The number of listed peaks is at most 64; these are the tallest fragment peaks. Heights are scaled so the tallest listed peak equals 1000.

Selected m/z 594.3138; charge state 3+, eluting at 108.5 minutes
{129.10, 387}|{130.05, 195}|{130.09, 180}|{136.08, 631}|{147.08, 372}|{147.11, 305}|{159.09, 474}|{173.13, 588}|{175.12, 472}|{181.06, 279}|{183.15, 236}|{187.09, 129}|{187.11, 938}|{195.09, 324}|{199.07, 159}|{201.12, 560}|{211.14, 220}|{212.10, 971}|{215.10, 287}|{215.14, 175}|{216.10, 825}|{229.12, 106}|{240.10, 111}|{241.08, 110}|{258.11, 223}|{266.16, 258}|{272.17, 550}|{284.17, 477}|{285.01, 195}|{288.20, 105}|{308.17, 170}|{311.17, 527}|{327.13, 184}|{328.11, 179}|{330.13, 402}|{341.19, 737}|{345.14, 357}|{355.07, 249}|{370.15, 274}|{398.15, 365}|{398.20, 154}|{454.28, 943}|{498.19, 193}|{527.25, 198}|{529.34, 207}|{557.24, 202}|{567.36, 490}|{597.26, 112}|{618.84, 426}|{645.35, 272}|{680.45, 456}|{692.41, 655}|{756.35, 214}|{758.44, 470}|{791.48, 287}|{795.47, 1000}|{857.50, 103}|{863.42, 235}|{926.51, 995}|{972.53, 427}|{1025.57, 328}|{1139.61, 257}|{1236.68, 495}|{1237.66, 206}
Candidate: ISQESPNVMDLILGHK (confident)
Modified residues: none
Calculated monoisotopic mass: 1779.9189 Da
Mass error: +0.4 ppm
Intensity explained: 43%
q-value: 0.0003
Residues the ladder does not order: I1-S2, Q3-S5, P6-N7
Peak labels: 147.11 is y1, 284.17 is y2, 341.19 is y3, 454.28 is y4, 567.36 is y5, 680.45 is y6, 795.47 is y7, 926.51 is y8, 1025.57 is y9, 1236.68 is y11, 618.84 is y11 2+, 201.12 is b2, 756.35 is b7, 129.10 is y1-H2O, 130.09 is y1-NH3, 311.17 is b3-H2O, 527.25 is b5-H2O, 173.13 is a2, 327.13 is SQE-H2O internal, 345.14 is SQE internal, 398.20 is SPNV internal, 557.24 is PNVMD internal

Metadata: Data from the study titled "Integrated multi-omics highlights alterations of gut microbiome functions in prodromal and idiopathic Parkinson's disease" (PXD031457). The sample: organism: human gut metagenome; material: feces. Protein cleavage by trypsin. Acquisition instrument: Q Exactive HF.